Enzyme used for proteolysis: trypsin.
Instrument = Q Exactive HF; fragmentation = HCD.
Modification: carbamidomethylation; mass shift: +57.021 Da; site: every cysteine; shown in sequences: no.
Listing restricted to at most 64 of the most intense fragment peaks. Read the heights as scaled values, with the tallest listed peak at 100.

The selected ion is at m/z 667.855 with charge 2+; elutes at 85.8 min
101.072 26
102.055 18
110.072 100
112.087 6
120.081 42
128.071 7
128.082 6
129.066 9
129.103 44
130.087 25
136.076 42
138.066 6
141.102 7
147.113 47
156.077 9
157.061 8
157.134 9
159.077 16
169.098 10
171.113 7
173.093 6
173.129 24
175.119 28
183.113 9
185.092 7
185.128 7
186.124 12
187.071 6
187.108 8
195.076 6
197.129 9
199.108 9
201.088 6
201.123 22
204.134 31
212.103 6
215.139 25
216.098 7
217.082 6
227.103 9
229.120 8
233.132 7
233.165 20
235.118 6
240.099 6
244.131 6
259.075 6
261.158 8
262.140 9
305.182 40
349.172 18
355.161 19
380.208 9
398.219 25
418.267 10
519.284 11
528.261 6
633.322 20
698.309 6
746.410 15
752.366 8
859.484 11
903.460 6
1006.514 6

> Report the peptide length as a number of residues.
12 residues in total.

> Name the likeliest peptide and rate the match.
LSQM[Oxidation]LINGISDK, probability 99%

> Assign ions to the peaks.
147.113 = y1, 262.140 = y2, 349.172 = y3, 519.284 = y5, 633.322 = y6, 746.410 = y7, 859.484 = y8, 1006.514 = y9, 201.123 = b2, 129.103 = y1-H2O, 130.087 = y1-NH3, 244.131 = y2-H2O, 183.113 = b2-H2O, 173.129 = a2, 101.072 = imm(Q)

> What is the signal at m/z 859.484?
Ion: y8. m/z: 859.484. Corresponds to the last 8 residues (LINGISDK), charge 1+.

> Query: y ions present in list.
y1, y2, y3, y5, y6, y7, y8 and y9.

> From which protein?
cysteine desulfurase (nfs-1, O61741, Caenorhabditis elegans), residues 280 to 291.

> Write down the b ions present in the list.
b2.